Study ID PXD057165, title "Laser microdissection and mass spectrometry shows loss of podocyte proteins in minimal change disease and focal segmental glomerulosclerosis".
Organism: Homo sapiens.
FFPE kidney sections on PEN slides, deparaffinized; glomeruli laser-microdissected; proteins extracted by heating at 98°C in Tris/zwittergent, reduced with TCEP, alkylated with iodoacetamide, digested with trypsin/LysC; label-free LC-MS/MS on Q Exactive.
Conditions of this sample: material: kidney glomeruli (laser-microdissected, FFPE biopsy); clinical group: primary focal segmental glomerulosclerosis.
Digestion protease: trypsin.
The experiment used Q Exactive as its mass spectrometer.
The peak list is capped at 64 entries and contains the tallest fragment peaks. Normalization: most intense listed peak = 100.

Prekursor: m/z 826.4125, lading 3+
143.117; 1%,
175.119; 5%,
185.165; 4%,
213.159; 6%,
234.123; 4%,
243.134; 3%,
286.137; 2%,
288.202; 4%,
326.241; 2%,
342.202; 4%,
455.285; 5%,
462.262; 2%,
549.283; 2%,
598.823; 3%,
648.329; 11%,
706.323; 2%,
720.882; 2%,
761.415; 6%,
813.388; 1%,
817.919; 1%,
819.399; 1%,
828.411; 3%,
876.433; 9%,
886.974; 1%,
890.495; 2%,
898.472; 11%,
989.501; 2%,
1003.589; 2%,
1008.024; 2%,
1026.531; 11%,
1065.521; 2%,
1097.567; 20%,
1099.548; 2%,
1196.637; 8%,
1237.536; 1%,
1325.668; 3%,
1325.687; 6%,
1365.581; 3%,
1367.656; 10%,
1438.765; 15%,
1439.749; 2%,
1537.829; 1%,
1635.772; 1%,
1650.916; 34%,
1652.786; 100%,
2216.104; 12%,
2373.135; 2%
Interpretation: NFSDNQLQEGK(me)NVIGLQMGTNR [unlikely]; else NFSDNQLQE(me)GKNVIGLQMGTNR [unlikely]; else NFSD(me)NQLQEGKNVIGLQMGTNR [unlikely]
These differ only in where the modification sits.
Observed mass: 2476.216 Da
Assignments (best match): 2216.104 y20; 876.433 y8; 175.119 y1; 234.123 a2; 706.323 y6; 1099.548 y20-H2O 2+; 989.501 y9; 819.399 y7